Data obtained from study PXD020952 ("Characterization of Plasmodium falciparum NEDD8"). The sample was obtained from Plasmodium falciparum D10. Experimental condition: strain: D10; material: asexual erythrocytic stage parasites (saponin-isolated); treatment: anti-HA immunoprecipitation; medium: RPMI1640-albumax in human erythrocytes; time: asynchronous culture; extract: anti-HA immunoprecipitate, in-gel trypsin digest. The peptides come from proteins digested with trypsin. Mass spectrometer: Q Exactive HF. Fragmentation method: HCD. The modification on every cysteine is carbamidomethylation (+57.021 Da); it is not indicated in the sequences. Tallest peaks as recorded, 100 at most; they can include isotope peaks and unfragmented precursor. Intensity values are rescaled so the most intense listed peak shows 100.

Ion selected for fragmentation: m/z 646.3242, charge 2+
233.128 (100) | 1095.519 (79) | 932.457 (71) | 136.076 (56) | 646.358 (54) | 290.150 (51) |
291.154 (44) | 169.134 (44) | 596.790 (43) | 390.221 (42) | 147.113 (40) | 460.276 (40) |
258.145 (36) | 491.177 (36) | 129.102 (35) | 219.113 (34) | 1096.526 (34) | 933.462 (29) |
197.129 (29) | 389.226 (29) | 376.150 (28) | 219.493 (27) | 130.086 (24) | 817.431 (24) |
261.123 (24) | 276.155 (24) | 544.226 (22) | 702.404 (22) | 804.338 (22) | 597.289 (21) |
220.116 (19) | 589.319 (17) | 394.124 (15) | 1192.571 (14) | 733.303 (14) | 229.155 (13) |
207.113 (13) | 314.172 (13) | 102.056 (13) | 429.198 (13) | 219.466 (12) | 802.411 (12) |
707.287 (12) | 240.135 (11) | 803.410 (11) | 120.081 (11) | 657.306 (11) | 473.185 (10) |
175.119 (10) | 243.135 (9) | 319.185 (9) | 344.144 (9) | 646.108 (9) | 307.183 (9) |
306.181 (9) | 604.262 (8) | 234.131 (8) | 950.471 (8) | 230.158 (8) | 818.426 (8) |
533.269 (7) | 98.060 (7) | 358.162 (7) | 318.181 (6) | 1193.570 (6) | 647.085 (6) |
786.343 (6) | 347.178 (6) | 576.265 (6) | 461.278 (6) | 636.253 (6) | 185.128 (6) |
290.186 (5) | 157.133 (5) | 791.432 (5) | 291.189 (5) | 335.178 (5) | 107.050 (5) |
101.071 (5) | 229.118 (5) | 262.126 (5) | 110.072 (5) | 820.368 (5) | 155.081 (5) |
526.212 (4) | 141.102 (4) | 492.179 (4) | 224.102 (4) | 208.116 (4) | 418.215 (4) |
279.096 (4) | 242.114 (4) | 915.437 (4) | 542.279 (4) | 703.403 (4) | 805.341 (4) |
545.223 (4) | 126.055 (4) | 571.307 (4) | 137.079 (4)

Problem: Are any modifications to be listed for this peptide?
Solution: The answer is no.

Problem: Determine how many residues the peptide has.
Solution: 11 residues.

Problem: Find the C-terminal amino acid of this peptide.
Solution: K = lysine.

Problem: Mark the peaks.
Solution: immonium E at 102.056, y1-H2O at 129.102, y1-NH3 at 130.086, immonium Y at 136.076, immonium Y M+1 at 137.079, y1 at 147.113, a2 at 169.134, b2 at 197.129, y2-H2O at 258.145, y2 at 276.155, int LEA at 314.172, int DDL at 344.144, int DLE at 358.162, int PYD at 376.150, int YDD at 394.124, int DLEA at 429.198, y4 at 460.276, y4 M+1 at 461.278, int DDLE at 473.185, int PYDD at 491.177, int PYDD M+1 at 492.179, y5-H2O at 571.307, y5 at 589.319, y10 2+ at 596.790, y10 2+ M+1 at 597.289, int PYDDL at 604.262, y6 at 702.404, y6 M+1 at 703.403, int PYDDLE at 733.303, y7 at 817.431, y8-NH3 at 915.437, y8 at 932.457, y8 M+1 at 933.462, y9 at 1095.519, y9 M+1 at 1096.526, y10 at 1192.571, y10 M+1 at 1193.570

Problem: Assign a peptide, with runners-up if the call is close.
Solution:
1) VPYDDLEALEK (very strong)

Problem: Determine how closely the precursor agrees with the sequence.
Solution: -0.4 ppm, based on a calculated m/z of 646.3245.